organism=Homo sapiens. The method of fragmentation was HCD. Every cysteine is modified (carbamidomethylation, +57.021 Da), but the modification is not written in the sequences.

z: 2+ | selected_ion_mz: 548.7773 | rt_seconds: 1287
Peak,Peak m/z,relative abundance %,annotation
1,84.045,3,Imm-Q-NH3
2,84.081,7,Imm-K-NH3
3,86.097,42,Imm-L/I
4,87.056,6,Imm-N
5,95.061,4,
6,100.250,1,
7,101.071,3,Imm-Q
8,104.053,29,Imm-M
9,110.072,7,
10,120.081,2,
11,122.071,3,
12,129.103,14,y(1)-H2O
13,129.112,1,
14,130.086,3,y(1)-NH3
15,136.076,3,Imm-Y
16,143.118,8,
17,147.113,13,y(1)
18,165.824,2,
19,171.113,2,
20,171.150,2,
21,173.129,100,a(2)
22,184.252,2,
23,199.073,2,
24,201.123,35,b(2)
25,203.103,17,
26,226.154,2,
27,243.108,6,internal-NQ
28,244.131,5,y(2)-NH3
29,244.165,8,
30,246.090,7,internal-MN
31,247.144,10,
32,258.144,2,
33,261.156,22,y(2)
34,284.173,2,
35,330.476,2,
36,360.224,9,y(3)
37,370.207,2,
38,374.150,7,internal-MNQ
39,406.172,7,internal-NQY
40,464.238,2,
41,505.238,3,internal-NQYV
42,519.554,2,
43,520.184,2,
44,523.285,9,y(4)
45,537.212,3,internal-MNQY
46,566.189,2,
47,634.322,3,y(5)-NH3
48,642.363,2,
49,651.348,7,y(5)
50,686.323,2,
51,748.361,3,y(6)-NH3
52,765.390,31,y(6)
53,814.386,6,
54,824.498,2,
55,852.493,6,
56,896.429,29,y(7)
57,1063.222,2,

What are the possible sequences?
1. SLMNQYVNK | confident

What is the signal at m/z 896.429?
The ion at m/z 896.429 is y(7), corresponding to the last 7 residues (MNQYVNK), charge 1+.